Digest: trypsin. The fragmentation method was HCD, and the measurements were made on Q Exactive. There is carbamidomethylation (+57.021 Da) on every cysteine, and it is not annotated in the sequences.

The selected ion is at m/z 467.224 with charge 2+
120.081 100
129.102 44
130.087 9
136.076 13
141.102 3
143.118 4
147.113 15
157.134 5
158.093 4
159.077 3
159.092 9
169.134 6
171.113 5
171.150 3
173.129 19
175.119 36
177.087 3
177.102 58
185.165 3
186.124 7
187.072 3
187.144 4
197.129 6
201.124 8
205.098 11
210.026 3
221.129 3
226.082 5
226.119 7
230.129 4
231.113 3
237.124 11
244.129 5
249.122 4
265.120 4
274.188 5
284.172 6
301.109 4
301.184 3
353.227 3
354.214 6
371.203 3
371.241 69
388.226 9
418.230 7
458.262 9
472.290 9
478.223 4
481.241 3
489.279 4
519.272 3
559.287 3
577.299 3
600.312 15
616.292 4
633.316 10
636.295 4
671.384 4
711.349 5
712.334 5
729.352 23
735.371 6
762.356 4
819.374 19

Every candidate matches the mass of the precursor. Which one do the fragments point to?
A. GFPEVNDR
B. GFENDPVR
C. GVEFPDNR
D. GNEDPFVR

Option B. Matches (b and y ions) = 3 for A, 6 for B, 1 for C and 3 for D.

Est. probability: 0.99
Matched peaks: imm(F) 120.081, y1-NH3 158.093, PV-CO internal 169.134, y1 175.119, a2 177.102, PV internal 197.129, b2 205.098, y2 274.188, y3-NH3 354.214, y3 371.241, y5 600.312, y6-H2O 711.349, y6 729.352